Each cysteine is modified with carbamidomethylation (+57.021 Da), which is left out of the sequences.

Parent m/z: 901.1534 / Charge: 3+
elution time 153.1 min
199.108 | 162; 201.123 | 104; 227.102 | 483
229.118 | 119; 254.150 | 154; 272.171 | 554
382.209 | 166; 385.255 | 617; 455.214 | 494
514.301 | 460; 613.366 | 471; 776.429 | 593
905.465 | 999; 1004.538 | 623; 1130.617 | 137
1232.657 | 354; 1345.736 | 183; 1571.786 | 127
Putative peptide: LSAAGLVFSGLNPELDLVEYVELPR (confidence 90%)
Theoretical neutral mass: 2700.4374 Da; Precursor mass error: +0.3 ppm; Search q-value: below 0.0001
Peak assignments:
199.11,internal PE-CO
201.12,b2
227.10,internal PE
229.12,internal LD
254.15,b3-H2O
272.17,y2
382.21,b5-H2O
385.26,y3
455.21,internal PELD
514.30,y4
613.37,y5
776.43,y6
905.47,y7
1004.54,y8
1130.62,b12
1232.66,y10
1345.74,y11

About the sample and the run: Taxon: Microbacterium sp. Recorded for this sample: strain: Viu2A. Cleavage enzyme: trypsin. MS instrument: Q Exactive HF.